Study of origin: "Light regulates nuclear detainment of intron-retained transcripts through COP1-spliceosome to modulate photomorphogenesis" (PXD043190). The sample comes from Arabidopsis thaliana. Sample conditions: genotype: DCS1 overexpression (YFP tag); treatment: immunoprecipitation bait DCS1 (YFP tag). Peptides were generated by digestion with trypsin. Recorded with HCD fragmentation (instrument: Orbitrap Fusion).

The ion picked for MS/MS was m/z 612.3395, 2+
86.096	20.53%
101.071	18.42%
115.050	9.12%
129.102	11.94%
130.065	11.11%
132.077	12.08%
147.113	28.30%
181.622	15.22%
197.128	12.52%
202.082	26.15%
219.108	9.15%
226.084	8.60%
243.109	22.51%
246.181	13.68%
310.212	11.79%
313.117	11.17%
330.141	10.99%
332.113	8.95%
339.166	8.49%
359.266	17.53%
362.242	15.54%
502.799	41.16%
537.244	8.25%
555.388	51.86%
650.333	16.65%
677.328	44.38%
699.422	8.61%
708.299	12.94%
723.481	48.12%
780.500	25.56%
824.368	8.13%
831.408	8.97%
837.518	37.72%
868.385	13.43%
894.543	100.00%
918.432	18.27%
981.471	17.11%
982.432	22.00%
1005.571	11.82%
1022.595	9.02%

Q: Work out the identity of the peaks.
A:
147.113 y1
246.181 y2
359.266 y3
555.388 y5
723.481 y7
362.242 y7²⁺
780.500 y8
837.518 y9
894.543 y10
1022.595 y11
202.082 b2
330.141 b3
129.102 y1-H2O
1005.571 y11-NH3
313.117 b3-NH3
115.050 GG internal
197.128 PV internal
243.109 NQ internal
310.212 PVL internal
86.096 immonium L/I
101.071 immonium Q

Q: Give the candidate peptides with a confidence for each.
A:
1. SNQGGGPAPVLVK: 0.99